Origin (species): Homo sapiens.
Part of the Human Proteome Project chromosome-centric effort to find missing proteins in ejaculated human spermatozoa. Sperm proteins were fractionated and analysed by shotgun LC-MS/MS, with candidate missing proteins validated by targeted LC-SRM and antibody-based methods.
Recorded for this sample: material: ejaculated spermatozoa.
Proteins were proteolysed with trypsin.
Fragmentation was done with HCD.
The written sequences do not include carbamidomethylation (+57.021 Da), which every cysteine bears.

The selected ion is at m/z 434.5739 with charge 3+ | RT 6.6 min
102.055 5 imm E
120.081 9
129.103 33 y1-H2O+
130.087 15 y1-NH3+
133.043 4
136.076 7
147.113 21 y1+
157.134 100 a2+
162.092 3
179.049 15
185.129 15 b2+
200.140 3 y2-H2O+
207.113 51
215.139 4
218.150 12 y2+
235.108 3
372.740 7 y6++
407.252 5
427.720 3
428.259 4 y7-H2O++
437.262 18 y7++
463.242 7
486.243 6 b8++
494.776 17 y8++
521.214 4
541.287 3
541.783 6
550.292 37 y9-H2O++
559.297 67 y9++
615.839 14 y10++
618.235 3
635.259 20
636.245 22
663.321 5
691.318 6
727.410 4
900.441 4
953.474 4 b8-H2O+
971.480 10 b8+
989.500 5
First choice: AIEDEKRELAK, probability 99%
Chemical formula: C55H96N16O20
Monoisotopic mass: 1300.6987 Da
Mass error: +0.9 ppm
Protein match: Outer dense fiber protein 1 (ODF1, Q14990)
Species: Homo sapiens
Neutral mass: 1300.700 Da